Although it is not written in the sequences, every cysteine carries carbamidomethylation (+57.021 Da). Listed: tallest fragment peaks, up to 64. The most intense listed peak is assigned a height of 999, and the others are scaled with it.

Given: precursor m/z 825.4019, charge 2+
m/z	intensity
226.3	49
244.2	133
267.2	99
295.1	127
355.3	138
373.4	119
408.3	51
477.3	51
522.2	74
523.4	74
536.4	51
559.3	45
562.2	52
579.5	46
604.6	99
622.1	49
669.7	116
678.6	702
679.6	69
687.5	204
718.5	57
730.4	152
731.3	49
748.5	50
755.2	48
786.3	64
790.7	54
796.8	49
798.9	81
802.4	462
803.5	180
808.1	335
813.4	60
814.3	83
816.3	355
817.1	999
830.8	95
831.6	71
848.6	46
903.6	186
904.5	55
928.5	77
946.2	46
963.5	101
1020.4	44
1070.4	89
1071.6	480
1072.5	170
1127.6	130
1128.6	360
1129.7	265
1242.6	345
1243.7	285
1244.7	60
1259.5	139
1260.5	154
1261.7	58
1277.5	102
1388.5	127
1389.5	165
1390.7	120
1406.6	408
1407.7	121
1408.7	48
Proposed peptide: FFLNGPATN(+0.98)GAWEPK
Certainty: firm, 99%
Competing matches: none
Chemical formula: C78H108N18O22
Precursor mass error: +0.4 ppm
Intensity explained: 63%
Backbone bonds with an ion: 11 of 14
Fragment annotation:
- 226.3: y2-H2O
- 244.2: y2
- 267.2: a2
- 295.1: b2
- 355.3: y3-H2O
- 373.4: y3
- 408.3: b3
- 522.2: b4
- 536.4: y10++
- 559.3: y4
- 562.2: b5-NH3
- 579.5: b5
- 678.6: y13++
- 687.5: y6
- 730.4: b7-NH3
- 731.3: b7-NH3 isotope
- 802.4: y7
- 803.5: y7 isotope
- 816.3: precursor-H2O++
- 848.6: b8
- 903.6: y8
- 904.5: y8 isotope
- 963.5: b9
- 1020.4: b10
- 1071.6: y10
- 1072.5: y10 isotope
- 1128.6: y11
- 1129.7: y11 isotope
- 1242.6: y12
- 1243.7: y12 isotope
- 1259.5: b12-H2O
- 1277.5: b12
- 1406.6: b13
- 1407.7: b13 isotope

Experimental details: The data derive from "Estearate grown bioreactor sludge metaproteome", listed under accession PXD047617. Conditions of this sample: organism: bioreactor sludge metagenome; material: anaerobic bioreactor sludge; extract: SDS-PAGE gel fraction, trypsin digest; method: nanoLC-MS/MS, LTQ-Orbitrap. Proteolysis: trypsin. Dissociation method: CID. Fragment m/z values are accurate only to about 0.5.